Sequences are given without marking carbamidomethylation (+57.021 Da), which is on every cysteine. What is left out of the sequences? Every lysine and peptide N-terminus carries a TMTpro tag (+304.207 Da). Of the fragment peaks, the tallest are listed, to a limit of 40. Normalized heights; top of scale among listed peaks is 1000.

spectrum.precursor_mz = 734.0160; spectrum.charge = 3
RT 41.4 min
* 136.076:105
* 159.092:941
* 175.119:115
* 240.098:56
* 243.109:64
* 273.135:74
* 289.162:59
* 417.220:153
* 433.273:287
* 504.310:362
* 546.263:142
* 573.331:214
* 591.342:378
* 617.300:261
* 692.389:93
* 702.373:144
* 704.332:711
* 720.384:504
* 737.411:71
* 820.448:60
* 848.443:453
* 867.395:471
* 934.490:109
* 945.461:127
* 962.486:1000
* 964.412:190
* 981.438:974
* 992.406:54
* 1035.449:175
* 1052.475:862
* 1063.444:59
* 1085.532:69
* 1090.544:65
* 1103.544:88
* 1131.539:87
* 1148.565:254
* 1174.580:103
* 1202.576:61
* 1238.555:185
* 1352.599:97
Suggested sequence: QASEQNWANYSAEQNR
Assignment confidence: 99%
Modified residues: only the fixed ones; Molecular formula: C86[13C]7H139N27[15N]2O33; Precursor mass error: -0.2 ppm; Species: Rattus norvegicus
Interpreted peaks: 962.486: b6 | 981.438: y8 | 159.092: imm. W | 1052.475: y9 | 704.332: y6 | 720.384: b4 | 867.395: y7 | 848.443: b5 | 591.342: b3 | 504.310: b2 | 433.273: b1 | 617.300: y5 | 1148.565: b7 | 573.331: b3-18 | 964.412: y8-17 | 1238.555: y10 | 1035.449: y9-17 | 417.220: y3 | 702.373: b4-18 | 546.263: y4 | 945.461: b6-17 | 175.119: y1 | 934.490: a6 | 136.076: imm. Y | 1352.599: y11 | 692.389: a4 | 1131.539: b7-17 | 243.109: int(QN) | 1202.576: b8-17 | 820.448: a5 | 289.162: y2

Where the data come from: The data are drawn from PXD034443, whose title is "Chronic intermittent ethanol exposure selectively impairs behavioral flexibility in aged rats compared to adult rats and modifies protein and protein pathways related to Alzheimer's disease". The sample derives from Rattus norvegicus. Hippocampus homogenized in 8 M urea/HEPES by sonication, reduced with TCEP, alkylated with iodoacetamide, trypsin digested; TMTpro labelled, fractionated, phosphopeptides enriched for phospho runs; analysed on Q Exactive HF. Sample conditions: material: hippocampus; time: aged (70 weeks old at start); tmt mix: ethanol gavage and water gavage rats; fraction: 14. Enzyme used for proteolysis: trypsin. Instrument = Q Exactive HF.